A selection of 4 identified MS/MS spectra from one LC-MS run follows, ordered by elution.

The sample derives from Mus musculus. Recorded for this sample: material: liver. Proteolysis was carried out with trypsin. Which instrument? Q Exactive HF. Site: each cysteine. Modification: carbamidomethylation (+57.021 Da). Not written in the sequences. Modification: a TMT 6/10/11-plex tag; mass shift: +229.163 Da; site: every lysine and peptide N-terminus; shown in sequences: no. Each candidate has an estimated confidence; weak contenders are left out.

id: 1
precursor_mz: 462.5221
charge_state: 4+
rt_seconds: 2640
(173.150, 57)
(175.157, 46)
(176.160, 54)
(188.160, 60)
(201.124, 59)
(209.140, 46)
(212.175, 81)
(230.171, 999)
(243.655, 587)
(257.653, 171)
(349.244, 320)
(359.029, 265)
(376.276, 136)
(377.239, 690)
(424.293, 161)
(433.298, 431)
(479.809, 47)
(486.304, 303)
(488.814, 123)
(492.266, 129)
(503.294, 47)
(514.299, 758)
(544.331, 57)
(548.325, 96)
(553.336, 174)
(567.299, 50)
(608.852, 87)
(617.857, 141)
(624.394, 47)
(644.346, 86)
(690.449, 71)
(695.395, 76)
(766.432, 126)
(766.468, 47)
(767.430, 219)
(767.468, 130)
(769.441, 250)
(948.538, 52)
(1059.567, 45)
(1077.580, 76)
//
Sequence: FHVEEEGKGK
Confidence: almost certain
Also possible: nothing close
Modifications: only the fixed ones
Order not shown by the fragments: G7-K8
Peak identities:
cleaved tag	230.171
b2	514.299
b1	377.239
y2	433.298
a1	349.244
a2	486.304
y6++	553.336
b2++	257.653
y4++	424.293
y7++	617.857
y1	376.276
y5++	488.814
y7-H2O++	608.852
y6-H2O++	544.331
y5-H2O++	479.809

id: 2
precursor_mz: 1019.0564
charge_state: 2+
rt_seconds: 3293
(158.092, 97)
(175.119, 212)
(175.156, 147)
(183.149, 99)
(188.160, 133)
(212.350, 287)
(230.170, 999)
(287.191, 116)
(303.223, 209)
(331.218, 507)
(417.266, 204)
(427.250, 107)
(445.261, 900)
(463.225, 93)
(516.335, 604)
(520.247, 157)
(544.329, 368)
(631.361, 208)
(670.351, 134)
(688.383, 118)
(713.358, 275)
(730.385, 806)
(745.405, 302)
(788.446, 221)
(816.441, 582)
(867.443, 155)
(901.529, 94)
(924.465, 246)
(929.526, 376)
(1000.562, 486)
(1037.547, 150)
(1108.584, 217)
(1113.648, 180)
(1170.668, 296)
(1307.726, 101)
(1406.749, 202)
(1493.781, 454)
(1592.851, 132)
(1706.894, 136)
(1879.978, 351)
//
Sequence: TNVSGGAIALGHPLGGSGSR
Confidence: almost certain
Also possible: nothing close
Modifications: only the fixed ones
Source protein: 3-ketoacyl-CoA thiolase, mitochondrial (Acaa2, Q8BWT1)
Order not shown by the fragments: P13-L14, G16-S19
Peak identities:
cleaved tag	230.170
b2	445.261
y8	730.385
a3	516.335
b7	816.441
b1	331.218
b9	1000.562
y17	1493.781
b8	929.526
b3	544.329
b6	745.405
b11	1170.668
y8-NH3	713.358
y10	924.465
a7	788.446
y12	1108.584
y1	175.119
a1	303.223
b4	631.361
a2	417.266
y16	1406.749
b10	1113.648
y6	520.247
y9	867.443
y11	1037.547
y19	1706.894
y18	1592.851
b5	688.383
b2-H2O	427.250
b12	1307.726
y1-NH3	158.092
a8	901.529
y5	463.225

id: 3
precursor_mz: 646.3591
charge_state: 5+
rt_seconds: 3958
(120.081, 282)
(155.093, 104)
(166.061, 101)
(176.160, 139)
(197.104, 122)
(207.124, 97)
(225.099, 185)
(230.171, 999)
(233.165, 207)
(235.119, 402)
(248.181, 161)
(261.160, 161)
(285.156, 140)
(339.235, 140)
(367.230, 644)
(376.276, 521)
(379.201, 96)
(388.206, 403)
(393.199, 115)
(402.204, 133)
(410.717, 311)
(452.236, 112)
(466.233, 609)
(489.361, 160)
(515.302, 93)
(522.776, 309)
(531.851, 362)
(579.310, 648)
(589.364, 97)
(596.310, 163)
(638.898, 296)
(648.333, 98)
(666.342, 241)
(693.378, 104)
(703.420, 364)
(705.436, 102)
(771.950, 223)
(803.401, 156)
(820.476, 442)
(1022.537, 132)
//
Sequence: HPDSHQLFIGNLPHEVDKSELK
Confidence: almost certain
Also possible: nothing close
Modifications: only the fixed ones
Source protein: Ras GTPase-activating protein-binding protein 1 (G3bp1, P97855)
Order not shown by the fragments: P2-D3, I9-L12, S19-E20
Peak identities:
cleaved tag	230.171
b3	579.310
b1	367.230
b6++	466.233
y1	376.276
y10++	820.476
PH internal	235.119
y8++	703.420
y5++	531.851
b7++	522.776
y7++	638.898
immonium F	120.081
b4	666.342
y9++	771.950
LF-CO internal	233.165
SH internal	225.099
b8++	596.310
LF internal	261.160
y2	489.361
b5	803.401
IGN internal	285.156
a1	339.235
b5++	402.204
SH-CO internal	197.104
b5-H2O++	393.199
y4	705.436
b4-H2O	648.333
y6++	589.364
PH-CO internal	207.124

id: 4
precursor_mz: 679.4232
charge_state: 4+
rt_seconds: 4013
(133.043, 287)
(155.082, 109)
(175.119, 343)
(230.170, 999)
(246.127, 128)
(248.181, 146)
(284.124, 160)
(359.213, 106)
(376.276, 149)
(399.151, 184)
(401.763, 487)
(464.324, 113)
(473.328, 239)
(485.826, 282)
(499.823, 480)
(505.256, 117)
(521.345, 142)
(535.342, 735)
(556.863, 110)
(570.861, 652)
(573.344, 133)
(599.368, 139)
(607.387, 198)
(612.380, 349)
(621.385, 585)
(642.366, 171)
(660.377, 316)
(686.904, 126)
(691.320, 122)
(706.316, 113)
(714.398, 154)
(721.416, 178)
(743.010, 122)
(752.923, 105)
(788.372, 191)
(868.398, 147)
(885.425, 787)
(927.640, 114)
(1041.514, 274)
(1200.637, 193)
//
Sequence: ELTSICSPIISKPKPK
Confidence: highly likely
Also possible: nothing close
Modifications: only the fixed ones
Source protein: Heat shock 70 kDa protein 4 (Hspa4, Q61316)
Order not shown by the fragments: L2-T3, I5-I9, I10-K12, P13-K14
Peak identities:
cleaved tag	230.170
b4	660.377
immonium C(cam)	133.043
y2	473.328
b4-H2O	642.366
y1	376.276
b3	573.344
y7++	743.010
y4	927.640
y4++	464.324
b1	359.213